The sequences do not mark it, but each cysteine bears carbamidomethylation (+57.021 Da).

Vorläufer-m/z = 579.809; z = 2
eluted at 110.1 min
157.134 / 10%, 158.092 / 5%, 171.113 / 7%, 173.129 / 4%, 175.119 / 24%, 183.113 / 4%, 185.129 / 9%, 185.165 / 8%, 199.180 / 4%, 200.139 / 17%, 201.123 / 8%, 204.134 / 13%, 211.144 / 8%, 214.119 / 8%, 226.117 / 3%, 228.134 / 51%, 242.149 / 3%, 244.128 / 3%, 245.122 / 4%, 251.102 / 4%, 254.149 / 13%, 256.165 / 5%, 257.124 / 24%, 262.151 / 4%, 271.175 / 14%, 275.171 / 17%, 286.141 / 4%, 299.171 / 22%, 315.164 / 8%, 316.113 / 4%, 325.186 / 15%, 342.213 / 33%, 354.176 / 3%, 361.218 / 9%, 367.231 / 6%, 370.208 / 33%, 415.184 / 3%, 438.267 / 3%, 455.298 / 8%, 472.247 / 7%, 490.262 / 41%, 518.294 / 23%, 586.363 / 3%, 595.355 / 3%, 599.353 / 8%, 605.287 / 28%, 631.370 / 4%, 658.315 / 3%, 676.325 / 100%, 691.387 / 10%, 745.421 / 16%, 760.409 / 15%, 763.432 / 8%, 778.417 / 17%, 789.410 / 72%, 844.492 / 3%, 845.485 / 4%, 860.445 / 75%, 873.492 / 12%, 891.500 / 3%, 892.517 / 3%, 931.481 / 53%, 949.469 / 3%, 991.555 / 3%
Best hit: GGIAAIADEVSR
Match probability: 0.50
Other contenders: GGLAAIADEVSR 0.50
Mass alone cannot separate the I and L versions.
Peak annotations, assuming the first: y6 = 676.33 | y8 = 860.45 | y7 = 789.41 | y9 = 931.48 | b3 = 228.13 | y4 = 490.26 | a5 = 342.21 | b5 = 370.21 | y5 = 605.29 | y1 = 175.12 | b4 = 299.17 | a3 = 200.14 | a4 = 271.18 | internal IA-CO = 157.13 | y3 = 361.22 | internal IA = 185.13 | internal GI = 171.11 | y4-H2O = 472.25 | y1-NH3 = 158.09 | internal IAA = 256.17 | internal ADE = 316.11 | y2 = 262.15 | y2-NH3 = 245.12 | internal ADEV = 415.18 | y6-H2O = 658.32 | internal GIA = 242.15

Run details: The sample comes from Pseudomonas aeruginosa PAO1. Sample details: material: cells; medium: M9 minimal medium; time: 16 h (mid-log phase). Proteolysis was carried out with trypsin. Measured on Q Exactive.